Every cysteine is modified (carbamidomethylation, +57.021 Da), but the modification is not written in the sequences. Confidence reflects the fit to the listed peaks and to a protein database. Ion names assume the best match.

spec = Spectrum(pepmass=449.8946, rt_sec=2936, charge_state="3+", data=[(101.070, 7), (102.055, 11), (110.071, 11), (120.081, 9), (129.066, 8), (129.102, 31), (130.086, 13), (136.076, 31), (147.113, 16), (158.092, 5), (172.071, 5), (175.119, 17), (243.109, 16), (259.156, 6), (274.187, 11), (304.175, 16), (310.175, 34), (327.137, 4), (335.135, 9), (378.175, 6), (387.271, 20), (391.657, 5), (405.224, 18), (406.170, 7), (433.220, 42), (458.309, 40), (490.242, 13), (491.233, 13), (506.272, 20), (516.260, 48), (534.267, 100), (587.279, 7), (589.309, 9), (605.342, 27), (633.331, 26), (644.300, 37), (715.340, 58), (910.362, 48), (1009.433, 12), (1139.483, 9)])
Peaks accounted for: {"147.11": "y1", "310.18": "y2", "587.28": "y4", "644.30": "y5", "715.34": "y6", "304.18": "b2", "433.22": "b3", "534.27": "b4", "633.33": "b5", "129.10": "y1-H2O", "130.09": "y1-NH3", "516.26": "b4-H2O", "405.22": "a3", "506.27": "a4", "605.34": "a5", "101.07": "int(AG-CO)", "129.07": "int(AG)", "172.07": "int(GN)", "243.11": "int(AGN)", "335.14": "int(GNY)", "406.17": "int(AGNY)", "102.06": "imm E", "120.08": "imm F", "136.08": "imm Y"}
Peptide: RFETVAGNYYK (prob. 99%)
Chemical formula: C62H90N16O18
Monoisotopic mass: 1346.6619 Da
Matched intensity: 72%
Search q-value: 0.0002
Taxon: Drosophila melanogaster
Neutral mass: 1346.662 Da

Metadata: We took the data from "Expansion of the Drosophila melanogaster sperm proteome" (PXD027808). The sample originates from Drosophila melanogaster. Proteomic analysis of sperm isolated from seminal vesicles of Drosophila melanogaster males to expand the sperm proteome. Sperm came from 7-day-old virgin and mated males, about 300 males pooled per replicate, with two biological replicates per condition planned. The sample: strain: w1118; material: sperm from seminal vesicles; time: 7 days old; medium: cornmeal medium. Protease for the digest: trypsin. Data were collected on Q Exactive.